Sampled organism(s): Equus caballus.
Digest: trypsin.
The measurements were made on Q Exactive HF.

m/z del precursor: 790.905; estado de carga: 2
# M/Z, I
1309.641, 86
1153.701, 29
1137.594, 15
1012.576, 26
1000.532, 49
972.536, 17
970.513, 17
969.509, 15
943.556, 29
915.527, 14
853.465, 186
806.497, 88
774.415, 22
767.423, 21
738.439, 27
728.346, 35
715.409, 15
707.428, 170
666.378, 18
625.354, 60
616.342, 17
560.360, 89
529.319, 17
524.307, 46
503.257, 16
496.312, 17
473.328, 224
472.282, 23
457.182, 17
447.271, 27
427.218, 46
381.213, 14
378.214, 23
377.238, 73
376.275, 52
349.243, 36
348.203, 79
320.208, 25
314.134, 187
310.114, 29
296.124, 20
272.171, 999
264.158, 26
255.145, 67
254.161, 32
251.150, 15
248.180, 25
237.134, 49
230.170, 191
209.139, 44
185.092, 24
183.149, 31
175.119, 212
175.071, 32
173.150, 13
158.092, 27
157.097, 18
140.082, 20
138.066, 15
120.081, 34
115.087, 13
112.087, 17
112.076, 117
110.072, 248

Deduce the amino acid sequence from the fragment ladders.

The precursor has m/z 790.905 and charge 2+, which gives a neutral mass of 1579.795 Da.

Reading the y ions from the C-terminus, with water plus a proton (19.018) as the start:
y1 175.119: +156.101 = R
y2 272.171: +97.052 = P
y(n) 728.346: +456.175 = a stretch of undetermined residues
From the last y ion to the whole peptide (MH+): 852.46 = a stretch of undetermined residues

Reading the b ions from the N-terminus, with a proton (1.007) as the start:
b1 377.238: +376.231 = F with the terminal +229.16
b2 524.307: +147.069 = F
b3 625.354: +101.047 = T
b4 738.439: +113.085 = L/I
b5 853.465: +115.026 = D
b6 1000.532: +147.067 = F
b7 1137.594: +137.062 = H
b9 1309.641: +172.047 = perhaps D + G (order unknown)
From the last b ion to the whole peptide (MH+, less water): 253.15 = perhaps P + R (order unknown)

Sequence with mass gaps: [TMT6plex]-FFTLDFH[172.047 Da]PR. L = Leu or Ile.

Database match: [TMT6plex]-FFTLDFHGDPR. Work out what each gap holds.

GD accounts for the 172.047 gap (calc. 172.048).
Its calculated mass is 1579.799 Da, and the precursor gives 1579.795.

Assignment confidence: 99%
Fragment assignments:
110.072 imm H
112.087 imm R-17
120.081 imm F
158.092 y1-17
175.119 y1
230.170 intact tag
254.161 y2-18
255.145 y2-17
272.171 y2
310.114 int HGD
349.243 a1
377.238 b1
457.182 int DFHG
496.312 a2
524.307 b2
625.354 b3
728.346 y6
738.439 b4
853.465 b5
972.536 a6
1000.532 b6
1137.594 b7
1309.641 b9